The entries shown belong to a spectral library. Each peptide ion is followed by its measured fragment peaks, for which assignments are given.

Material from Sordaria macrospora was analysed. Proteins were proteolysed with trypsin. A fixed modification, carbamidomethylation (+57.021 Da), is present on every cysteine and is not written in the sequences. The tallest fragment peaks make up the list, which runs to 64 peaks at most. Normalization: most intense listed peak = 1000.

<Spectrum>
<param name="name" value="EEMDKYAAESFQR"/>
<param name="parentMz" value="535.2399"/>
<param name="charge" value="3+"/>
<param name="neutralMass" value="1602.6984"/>
<msms>
  <p mz="120.081" intensity="186" annotation="immonium F"/>
  <p mz="129.066" intensity="29"/>
  <p mz="129.102" intensity="330"/>
  <p mz="136.076" intensity="252" annotation="immonium Y"/>
  <p mz="167.082" intensity="49"/>
  <p mz="173.092" intensity="46" annotation="AE-28 internal"/>
  <p mz="175.119" intensity="231" annotation="y1"/>
  <p mz="195.076" intensity="99"/>
  <p mz="201.087" intensity="85" annotation="AE internal"/>
  <p mz="207.113" intensity="110" annotation="YA-28 internal"/>
  <p mz="209.104" intensity="74"/>
  <p mz="213.087" intensity="98"/>
  <p mz="226.118" intensity="140"/>
  <p mz="231.097" intensity="165" annotation="a2"/>
  <p mz="235.108" intensity="56" annotation="YA internal"/>
  <p mz="241.081" intensity="98" annotation="b2-18"/>
  <p mz="244.129" intensity="115" annotation="DK internal"/>
  <p mz="247.075" intensity="54" annotation="MD internal"/>
  <p mz="259.092" intensity="70" annotation="b2"/>
  <p mz="276.135" intensity="30" annotation="FQ internal"/>
  <p mz="286.151" intensity="132" annotation="y2-17"/>
  <p mz="303.177" intensity="236" annotation="y2"/>
  <p mz="322.188" intensity="42"/>
  <p mz="357.159" intensity="51"/>
  <p mz="372.122" intensity="27" annotation="b3-18"/>
  <p mz="375.170" intensity="54" annotation="MDK internal"/>
  <p mz="407.194" intensity="42" annotation="DKY internal"/>
  <p mz="433.217" intensity="38" annotation="y3-17"/>
  <p mz="434.238" intensity="36" annotation="KYAA internal"/>
  <p mz="436.230" intensity="49"/>
  <p mz="450.246" intensity="263" annotation="y3"/>
  <p mz="478.230" intensity="50" annotation="DKYA internal"/>
  <p mz="487.149" intensity="40" annotation="b4-18"/>
  <p mz="507.300" intensity="22"/>
  <p mz="510.233" intensity="22"/>
  <p mz="520.243" intensity="34"/>
  <p mz="537.278" intensity="1000" annotation="y4"/>
  <p mz="549.267" intensity="46"/>
  <p mz="597.233" intensity="49"/>
  <p mz="609.270" intensity="56"/>
  <p mz="615.243" intensity="79" annotation="b5-18"/>
  <p mz="648.310" intensity="199" annotation="y5-18"/>
  <p mz="649.289" intensity="25" annotation="y5-17"/>
  <p mz="666.319" intensity="604" annotation="y5"/>
  <p mz="668.271" intensity="23"/>
  <p mz="680.303" intensity="53"/>
  <p mz="686.279" intensity="50"/>
  <p mz="719.350" intensity="73" annotation="y6-18"/>
  <p mz="720.317" intensity="25"/>
  <p mz="737.358" intensity="482" annotation="y6"/>
  <p mz="750.309" intensity="51"/>
  <p mz="760.298" intensity="186"/>
  <p mz="778.313" intensity="294" annotation="b6-18"/>
  <p mz="779.304" intensity="38"/>
  <p mz="790.385" intensity="49" annotation="y7-18"/>
  <p mz="804.335" intensity="22"/>
  <p mz="808.394" intensity="346" annotation="y7"/>
  <p mz="809.386" intensity="60"/>
  <p mz="821.346" intensity="63"/>
  <p mz="849.348" intensity="239" annotation="b7-18"/>
  <p mz="920.379" intensity="70" annotation="b8-18"/>
  <p mz="953.445" intensity="50" annotation="y8-18"/>
  <p mz="971.464" intensity="302" annotation="y8"/>
  <p mz="972.451" intensity="25"/>
</msms>
</Spectrum>
Est. probability: 99%

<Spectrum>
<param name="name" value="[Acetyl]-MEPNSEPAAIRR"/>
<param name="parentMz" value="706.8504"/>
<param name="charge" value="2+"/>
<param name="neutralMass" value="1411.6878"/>
<msms>
  <p mz="102.052" intensity="121"/>
  <p mz="110.071" intensity="44"/>
  <p mz="112.087" intensity="48" annotation="immonium R-17"/>
  <p mz="129.102" intensity="77"/>
  <p mz="146.063" intensity="101" annotation="a1"/>
  <p mz="174.058" intensity="154" annotation="b1"/>
  <p mz="175.119" intensity="378" annotation="y1"/>
  <p mz="199.144" intensity="37"/>
  <p mz="212.102" intensity="216" annotation="PN internal"/>
  <p mz="246.155" intensity="58"/>
  <p mz="281.124" intensity="27" annotation="PNS-18 internal"/>
  <p mz="299.134" intensity="80" annotation="PNS internal"/>
  <p mz="303.100" intensity="46" annotation="b2"/>
  <p mz="323.136" intensity="65"/>
  <p mz="328.186" intensity="36"/>
  <p mz="342.219" intensity="319" annotation="y6^2"/>
  <p mz="355.170" intensity="27"/>
  <p mz="365.149" intensity="26"/>
  <p mz="382.173" intensity="43"/>
  <p mz="383.165" intensity="103"/>
  <p mz="410.166" intensity="164"/>
  <p mz="411.148" intensity="46"/>
  <p mz="428.175" intensity="181" annotation="EPNS internal"/>
  <p mz="450.256" intensity="52" annotation="y8^2"/>
  <p mz="454.243" intensity="27"/>
  <p mz="472.252" intensity="41"/>
  <p mz="482.235" intensity="114"/>
  <p mz="509.321" intensity="75" annotation="PAAIR internal"/>
  <p mz="527.328" intensity="72"/>
  <p mz="547.288" intensity="205" annotation="y10-17^2"/>
  <p mz="555.803" intensity="1000" annotation="y10^2"/>
  <p mz="595.323" intensity="30"/>
  <p mz="611.320" intensity="83" annotation="y11-18^2"/>
  <p mz="620.328" intensity="103" annotation="y11^2"/>
  <p mz="623.398" intensity="29"/>
  <p mz="629.303" intensity="29"/>
  <p mz="641.411" intensity="61"/>
  <p mz="646.345" intensity="30"/>
  <p mz="666.403" intensity="420" annotation="y6-17"/>
  <p mz="672.333" intensity="39"/>
  <p mz="683.430" intensity="457" annotation="y6"/>
  <p mz="747.395" intensity="83"/>
  <p mz="785.410" intensity="79"/>
  <p mz="795.442" intensity="62" annotation="y7-17"/>
  <p mz="818.435" intensity="176"/>
  <p mz="858.429" intensity="39"/>
  <p mz="882.476" intensity="118" annotation="y8-17"/>
  <p mz="884.478" intensity="57"/>
  <p mz="899.494" intensity="49" annotation="y8"/>
  <p mz="931.521" intensity="358"/>
  <p mz="936.488" intensity="81"/>
  <p mz="954.491" intensity="73"/>
  <p mz="955.518" intensity="36"/>
  <p mz="986.485" intensity="29"/>
  <p mz="996.516" intensity="70" annotation="y9-17"/>
  <p mz="1013.546" intensity="35" annotation="y9"/>
  <p mz="1030.589" intensity="166"/>
  <p mz="1056.554" intensity="60"/>
  <p mz="1075.542" intensity="37"/>
  <p mz="1093.575" intensity="201" annotation="y10-17"/>
  <p mz="1110.591" intensity="145" annotation="y10"/>
  <p mz="1238.576" intensity="172" annotation="b11"/>
  <p mz="1256.599" intensity="125"/>
  <p mz="1394.682" intensity="348"/>
</msms>
</Spectrum>
Est. probability: 99%

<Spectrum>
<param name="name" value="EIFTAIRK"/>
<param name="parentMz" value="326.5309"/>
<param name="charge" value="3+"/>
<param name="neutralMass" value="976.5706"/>
<msms>
  <p mz="69.070" intensity="19"/>
  <p mz="72.081" intensity="13"/>
  <p mz="74.060" intensity="51" annotation="y1^2"/>
  <p mz="84.045" intensity="136" annotation="immonium E-18"/>
  <p mz="84.081" intensity="19" annotation="immonium K-17"/>
  <p mz="86.097" intensity="330" annotation="immonium L/I"/>
  <p mz="86.675" intensity="11"/>
  <p mz="95.422" intensity="10"/>
  <p mz="102.055" intensity="30" annotation="a1"/>
  <p mz="120.081" intensity="1000" annotation="immonium F"/>
  <p mz="126.420" intensity="10"/>
  <p mz="126.438" intensity="13"/>
  <p mz="126.447" intensity="14"/>
  <p mz="129.066" intensity="211"/>
  <p mz="129.102" intensity="16" annotation="y1-18"/>
  <p mz="130.086" intensity="15" annotation="y1-17"/>
  <p mz="141.066" intensity="12"/>
  <p mz="145.097" intensity="86" annotation="TA-28 internal"/>
  <p mz="147.113" intensity="10" annotation="y1"/>
  <p mz="159.091" intensity="13"/>
  <p mz="169.133" intensity="15"/>
  <p mz="173.092" intensity="53" annotation="TA internal"/>
  <p mz="175.119" intensity="22"/>
  <p mz="176.107" intensity="203"/>
  <p mz="179.940" intensity="12"/>
  <p mz="186.091" intensity="10"/>
  <p mz="197.128" intensity="690"/>
  <p mz="215.138" intensity="101" annotation="a2"/>
  <p mz="219.917" intensity="11"/>
  <p mz="221.128" intensity="233" annotation="FT-28 internal"/>
  <p mz="225.122" intensity="14" annotation="b2-18"/>
  <p mz="231.113" intensity="40" annotation="FT-18 internal"/>
  <p mz="233.165" intensity="25"/>
  <p mz="244.170" intensity="52" annotation="y4^2"/>
  <p mz="249.124" intensity="66" annotation="FT internal"/>
  <p mz="275.874" intensity="12"/>
  <p mz="288.202" intensity="68"/>
  <p mz="294.695" intensity="89" annotation="y5^2"/>
  <p mz="296.763" intensity="10"/>
  <p mz="302.149" intensity="11"/>
  <p mz="303.214" intensity="54" annotation="y2"/>
  <p mz="359.239" intensity="149"/>
  <p mz="368.230" intensity="59" annotation="y6^2"/>
  <p mz="416.300" intensity="235" annotation="y3"/>
  <p mz="460.288" intensity="60"/>
  <p mz="470.310" intensity="19" annotation="y4-17"/>
  <p mz="487.334" intensity="603" annotation="y4"/>
  <p mz="570.367" intensity="15" annotation="y5-18"/>
  <p mz="588.382" intensity="357" annotation="y5"/>
  <p mz="598.370" intensity="43"/>
  <p mz="793.285" intensity="18"/>
</msms>
</Spectrum>
Est. probability: 99%

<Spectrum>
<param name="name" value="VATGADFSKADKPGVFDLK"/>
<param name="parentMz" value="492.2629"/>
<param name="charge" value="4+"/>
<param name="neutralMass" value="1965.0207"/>
<msms>
  <p mz="136.073" intensity="59"/>
  <p mz="141.066" intensity="43" annotation="TG-18 internal"/>
  <p mz="143.118" intensity="559" annotation="a2"/>
  <p mz="145.097" intensity="104" annotation="AT-28 internal"/>
  <p mz="147.113" intensity="362" annotation="y1"/>
  <p mz="155.081" intensity="91" annotation="PG internal"/>
  <p mz="159.077" intensity="335" annotation="TG internal"/>
  <p mz="171.113" intensity="336" annotation="b2"/>
  <p mz="173.092" intensity="111" annotation="AT internal"/>
  <p mz="196.471" intensity="57"/>
  <p mz="212.103" intensity="120" annotation="ATG-18 internal"/>
  <p mz="216.134" intensity="101" annotation="SK internal"/>
  <p mz="219.149" intensity="184"/>
  <p mz="230.113" intensity="104" annotation="ATG internal"/>
  <p mz="235.107" intensity="93" annotation="FS internal"/>
  <p mz="242.185" intensity="99" annotation="y2-18"/>
  <p mz="244.092" intensity="104" annotation="GAD internal"/>
  <p mz="254.150" intensity="77" annotation="b3-18"/>
  <p mz="260.197" intensity="1000" annotation="y2"/>
  <p mz="261.156" intensity="59"/>
  <p mz="263.103" intensity="45" annotation="DF internal"/>
  <p mz="345.140" intensity="144" annotation="TGAD internal"/>
  <p mz="355.124" intensity="77"/>
  <p mz="375.224" intensity="68" annotation="y3"/>
  <p mz="402.197" intensity="54" annotation="SKAD internal"/>
  <p mz="443.261" intensity="39" annotation="y8-18^2"/>
  <p mz="516.244" intensity="296" annotation="PGVFD internal"/>
  <p mz="522.293" intensity="119" annotation="y4"/>
  <p mz="530.292" intensity="74"/>
  <p mz="549.267" intensity="55"/>
  <p mz="599.643" intensity="51"/>
  <p mz="602.975" intensity="64"/>
  <p mz="644.333" intensity="70"/>
  <p mz="654.817" intensity="40"/>
  <p mz="664.297" intensity="36"/>
  <p mz="677.350" intensity="63"/>
  <p mz="678.383" intensity="203" annotation="y6"/>
  <p mz="726.895" intensity="37"/>
  <p mz="737.348" intensity="267"/>
  <p mz="760.359" intensity="53"/>
  <p mz="769.371" intensity="50"/>
  <p mz="774.363" intensity="68"/>
  <p mz="775.433" intensity="909" annotation="y7"/>
  <p mz="778.375" intensity="37"/>
  <p mz="784.415" intensity="46"/>
  <p mz="792.372" intensity="162"/>
  <p mz="819.435" intensity="37" annotation="y15^2"/>
  <p mz="830.408" intensity="130"/>
  <p mz="848.439" intensity="122"/>
  <p mz="893.397" intensity="79"/>
  <p mz="903.522" intensity="125" annotation="y8"/>
  <p mz="958.489" intensity="97"/>
  <p mz="1018.543" intensity="94"/>
  <p mz="1045.537" intensity="154"/>
  <p mz="1046.522" intensity="99"/>
  <p mz="1089.592" intensity="171" annotation="y10"/>
  <p mz="1192.577" intensity="36"/>
  <p mz="1304.716" intensity="132" annotation="y12"/>
  <p mz="1435.680" intensity="163"/>
  <p mz="1451.778" intensity="229" annotation="y13"/>
  <p mz="1536.732" intensity="161"/>
  <p mz="1566.819" intensity="272" annotation="y14"/>
  <p mz="1638.845" intensity="205"/>
  <p mz="1694.868" intensity="491" annotation="y16"/>
</msms>
</Spectrum>
Est. probability: 99%

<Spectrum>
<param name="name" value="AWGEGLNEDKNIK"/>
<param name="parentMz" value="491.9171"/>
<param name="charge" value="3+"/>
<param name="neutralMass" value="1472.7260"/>
<msms>
  <p mz="102.053" intensity="35"/>
  <p mz="129.103" intensity="159" annotation="y1-18"/>
  <p mz="130.065" intensity="95"/>
  <p mz="130.086" intensity="109" annotation="y1-17"/>
  <p mz="132.081" intensity="337"/>
  <p mz="141.066" intensity="75"/>
  <p mz="143.118" intensity="108" annotation="GL-28 internal"/>
  <p mz="147.113" intensity="191" annotation="y1"/>
  <p mz="158.083" intensity="29"/>
  <p mz="159.077" intensity="134" annotation="GE-28 internal"/>
  <p mz="169.076" intensity="24"/>
  <p mz="170.060" intensity="106"/>
  <p mz="171.113" intensity="39" annotation="GL internal"/>
  <p mz="185.108" intensity="36"/>
  <p mz="187.071" intensity="117" annotation="GE internal"/>
  <p mz="187.087" intensity="596"/>
  <p mz="198.088" intensity="27"/>
  <p mz="213.103" intensity="39"/>
  <p mz="230.129" intensity="554" annotation="a2"/>
  <p mz="244.092" intensity="251" annotation="NE internal"/>
  <p mz="258.124" intensity="270" annotation="b2"/>
  <p mz="260.197" intensity="50" annotation="y2"/>
  <p mz="311.172" intensity="38"/>
  <p mz="317.175" intensity="182"/>
  <p mz="329.181" intensity="117"/>
  <p mz="357.172" intensity="25"/>
  <p mz="374.240" intensity="90" annotation="y3"/>
  <p mz="413.146" intensity="25"/>
  <p mz="422.214" intensity="30" annotation="y7-17^2"/>
  <p mz="430.727" intensity="95" annotation="y7^2"/>
  <p mz="462.561" intensity="143"/>
  <p mz="502.335" intensity="142" annotation="y4"/>
  <p mz="539.267" intensity="31"/>
  <p mz="563.295" intensity="50"/>
  <p mz="599.808" intensity="42" annotation="y11-18^2"/>
  <p mz="600.301" intensity="83" annotation="y11-17^2"/>
  <p mz="601.259" intensity="38"/>
  <p mz="617.361" intensity="135" annotation="y5"/>
  <p mz="693.337" intensity="24" annotation="y12-17^2"/>
  <p mz="697.315" intensity="24"/>
  <p mz="714.343" intensity="51"/>
  <p mz="728.394" intensity="62" annotation="y6-18"/>
  <p mz="746.404" intensity="176" annotation="y6"/>
  <p mz="771.365" intensity="37"/>
  <p mz="825.406" intensity="25"/>
  <p mz="842.433" intensity="29" annotation="y7-18"/>
  <p mz="843.417" intensity="145" annotation="y7-17"/>
  <p mz="860.448" intensity="508" annotation="y7"/>
  <p mz="883.489" intensity="43"/>
  <p mz="884.456" intensity="35"/>
  <p mz="939.418" intensity="26"/>
  <p mz="940.400" intensity="28"/>
  <p mz="957.427" intensity="87"/>
  <p mz="973.534" intensity="118" annotation="y8"/>
  <p mz="982.539" intensity="63"/>
  <p mz="1012.536" intensity="75" annotation="y9-18"/>
  <p mz="1013.518" intensity="56" annotation="y9-17"/>
  <p mz="1030.555" intensity="636" annotation="y9"/>
  <p mz="1070.513" intensity="65"/>
  <p mz="1141.586" intensity="111" annotation="y10-18"/>
  <p mz="1159.582" intensity="102"/>
  <p mz="1181.580" intensity="87"/>
  <p mz="1216.618" intensity="1000" annotation="y11"/>
  <p mz="1402.696" intensity="83" annotation="y12"/>
</msms>
</Spectrum>
Est. probability: 99%